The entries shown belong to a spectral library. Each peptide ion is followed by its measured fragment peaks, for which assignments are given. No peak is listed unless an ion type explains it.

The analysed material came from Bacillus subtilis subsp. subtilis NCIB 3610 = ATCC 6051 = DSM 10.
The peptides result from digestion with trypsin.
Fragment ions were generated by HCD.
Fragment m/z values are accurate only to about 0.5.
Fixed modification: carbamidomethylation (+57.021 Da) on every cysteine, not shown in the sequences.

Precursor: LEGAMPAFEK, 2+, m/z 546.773
(215.13,1000) a2
(243.10,465) b2
(258.06,143) y2-H2O
(276.20,100) y2
(300.19,237) b3
(343.12,71) a4
(371.12,81) b4
(423.16,223) y3
(494.20,58) y4
(573.21,86) y5-H2O
(591.20,843) y5
(592.22,226) y5 13C
(722.24,231) y6
(723.32,60) y6 13C
(793.22,56) y7
(850.34,959) y8
(851.38,260) y8 13C
(961.46,78) y9-H2O
(979.34,185) y9
(980.46,115) y9 13C
Confidence in the match: firm, 99%

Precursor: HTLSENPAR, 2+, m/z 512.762
(239.14,273) b2
(326.18,51) y3-NH3
(343.20,38) y3
(352.18,17) b3
(440.21,22) y4-NH3
(457.29,71) y4
(503.91,1000) precursor-H2O^2
(586.23,30) y5
(673.17,140) y6
(674.20,41) y6 13C
(786.34,358) y7
(787.32,129) y7 13C
(869.38,22) y8-H2O
(887.41,301) y8
(888.45,115) y8 13C
Confidence in the match: firm, 99%